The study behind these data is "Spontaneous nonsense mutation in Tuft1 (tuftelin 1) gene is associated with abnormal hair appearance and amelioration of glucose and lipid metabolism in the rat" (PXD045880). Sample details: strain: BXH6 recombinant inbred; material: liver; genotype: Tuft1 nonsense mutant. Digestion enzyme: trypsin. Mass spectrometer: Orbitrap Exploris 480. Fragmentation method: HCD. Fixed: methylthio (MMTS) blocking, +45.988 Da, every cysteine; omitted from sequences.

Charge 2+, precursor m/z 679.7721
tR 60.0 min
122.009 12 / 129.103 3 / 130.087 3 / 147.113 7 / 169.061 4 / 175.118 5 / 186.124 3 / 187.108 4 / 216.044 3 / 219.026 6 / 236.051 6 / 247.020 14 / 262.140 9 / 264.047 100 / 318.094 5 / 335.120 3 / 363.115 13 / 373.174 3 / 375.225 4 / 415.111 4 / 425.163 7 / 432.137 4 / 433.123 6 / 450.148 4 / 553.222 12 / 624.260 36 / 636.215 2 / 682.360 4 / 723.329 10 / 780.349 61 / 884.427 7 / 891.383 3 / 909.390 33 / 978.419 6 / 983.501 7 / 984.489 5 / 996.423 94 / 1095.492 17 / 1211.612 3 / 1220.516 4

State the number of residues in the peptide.
It contains 12 residues.

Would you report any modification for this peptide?
Modifications to report: none.

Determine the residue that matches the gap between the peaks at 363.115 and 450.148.
Between the peaks lies a gap of 87.033, matching serine (S), for which the residue mass is 87.032.

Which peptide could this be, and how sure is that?
  CNVSEGVAQCTR (prob. 99%)

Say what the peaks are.
175.118 is y1, 425.163 is y3, 553.222 is y4, 624.260 is y5, 723.329 is y6, 780.349 is y7, 909.390 is y8, 996.423 is y9, 1095.492 is y10, 264.047 is b2, 363.115 is b3, 450.148 is b4, 636.215 is b6, 891.383 is y8-H2O, 978.419 is y9-H2O, 247.020 is b2-NH3, 432.137 is b4-H2O, 433.123 is b4-NH3, 122.009 is a1, 236.051 is a2, 335.120 is a3, 187.108 is int(VS), 373.174 is int(VSEG)

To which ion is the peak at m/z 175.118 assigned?
m/z 175.118 is assigned as y1, that is, the last residue (R), charge 1+.

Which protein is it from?
Triosephosphate isomerase (Tpi1, P48500), residues 195 to 206 (not unique: other genes encoding it, 2).

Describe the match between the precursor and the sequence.
The calculated value is m/z 679.7696, and the resulting error is +3.6 ppm.

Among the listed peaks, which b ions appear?
b2, b3, b4 and b6.